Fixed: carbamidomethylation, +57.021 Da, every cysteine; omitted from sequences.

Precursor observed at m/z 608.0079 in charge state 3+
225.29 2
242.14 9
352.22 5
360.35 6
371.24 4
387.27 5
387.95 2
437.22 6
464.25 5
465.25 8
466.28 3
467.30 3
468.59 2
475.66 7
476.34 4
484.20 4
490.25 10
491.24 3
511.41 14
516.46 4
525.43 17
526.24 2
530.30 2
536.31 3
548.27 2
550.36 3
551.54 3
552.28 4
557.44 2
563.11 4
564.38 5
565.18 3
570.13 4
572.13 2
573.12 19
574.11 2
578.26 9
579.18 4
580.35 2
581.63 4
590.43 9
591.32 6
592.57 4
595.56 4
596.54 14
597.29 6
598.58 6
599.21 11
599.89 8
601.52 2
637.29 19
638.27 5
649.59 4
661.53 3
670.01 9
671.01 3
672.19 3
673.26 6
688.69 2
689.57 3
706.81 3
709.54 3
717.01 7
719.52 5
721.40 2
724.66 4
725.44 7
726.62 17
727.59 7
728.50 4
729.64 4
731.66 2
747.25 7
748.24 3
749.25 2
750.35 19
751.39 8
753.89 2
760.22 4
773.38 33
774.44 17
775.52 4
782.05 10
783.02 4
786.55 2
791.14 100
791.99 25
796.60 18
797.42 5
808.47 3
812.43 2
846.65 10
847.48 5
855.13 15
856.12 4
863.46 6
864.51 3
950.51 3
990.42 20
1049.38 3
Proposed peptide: IQELITDHVPLVPGYK
Reliability: 99%
Chemical formula: C85H136N20O24; Calculated monoisotopic mass: 1821.0036 Da; Precursor error: -1.0 ppm; Intensity explained: 34%; Bonds covered: 8 of 15; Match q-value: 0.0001; Precursor neutral mass: 1821.002 Da
Assigned peaks: b2 = 242.14; b3 = 371.24; y4 = 464.25; b4 = 484.20; b9²⁺ = 525.43; b5 = 597.29; y12²⁺ = 670.01; y13²⁺ = 726.62; y7 = 773.38; y7 iso1 = 774.44; y14-H2O²⁺ = 782.05; y14²⁺ = 791.14; y15²⁺ = 855.13; b8 = 950.51

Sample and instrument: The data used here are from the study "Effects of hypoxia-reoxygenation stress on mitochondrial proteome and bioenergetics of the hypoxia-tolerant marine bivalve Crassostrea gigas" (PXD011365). The sample is from Magallana gigas. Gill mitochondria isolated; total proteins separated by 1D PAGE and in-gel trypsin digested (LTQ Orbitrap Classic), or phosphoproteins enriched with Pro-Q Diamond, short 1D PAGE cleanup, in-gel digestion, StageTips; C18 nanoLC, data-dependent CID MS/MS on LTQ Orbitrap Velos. Experimental condition: material: gill mitochondria; extract: phosphoprotein-enriched mitochondrial proteins. The sample was digested using trypsin. Fragment tolerance: 0.5 m/z.